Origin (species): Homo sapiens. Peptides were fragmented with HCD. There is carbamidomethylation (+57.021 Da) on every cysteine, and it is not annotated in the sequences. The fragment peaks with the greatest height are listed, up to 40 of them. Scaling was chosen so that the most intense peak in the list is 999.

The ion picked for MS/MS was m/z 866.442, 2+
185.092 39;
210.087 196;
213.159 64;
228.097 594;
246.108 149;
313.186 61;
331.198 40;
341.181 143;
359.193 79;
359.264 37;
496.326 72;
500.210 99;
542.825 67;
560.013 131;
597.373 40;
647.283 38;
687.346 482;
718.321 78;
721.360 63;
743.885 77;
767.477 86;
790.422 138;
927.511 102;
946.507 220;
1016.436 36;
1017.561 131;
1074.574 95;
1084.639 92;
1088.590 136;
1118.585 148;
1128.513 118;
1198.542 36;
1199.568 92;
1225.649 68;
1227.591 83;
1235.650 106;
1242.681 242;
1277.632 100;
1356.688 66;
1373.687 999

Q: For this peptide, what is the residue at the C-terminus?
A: Lysine (K).

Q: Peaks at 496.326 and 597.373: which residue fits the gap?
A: The distance between the peaks is 101.047, which fits the residue mass of threonine (T), 101.048.

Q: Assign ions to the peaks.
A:
y(3)+	359.264
y(4)+	496.326
y(5)+	597.373
y(7)+	767.477
y(8)+	927.511
y(9)+	1074.574
y(12)+	1373.687
y(12)++	687.346
y(13)++	743.885
b(2)+	246.108
b(3)+	359.193
b(2)-H2O+	228.097
b(3)-H2O+	341.181
a(3)+	331.198
internal PS	185.092
internal LV	213.159

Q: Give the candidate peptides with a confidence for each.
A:
  [+43.0058]-TTLPSDFCGLTHLVK (99%)

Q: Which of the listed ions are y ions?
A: y3, y4, y5, y7, y8, y9, y12 and y13.

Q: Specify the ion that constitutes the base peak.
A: m/z 1373.687: y(12)+, the last 12 residues (PSDFCGLTHLVK), charge 1+.

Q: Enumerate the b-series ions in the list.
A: b2 and b3.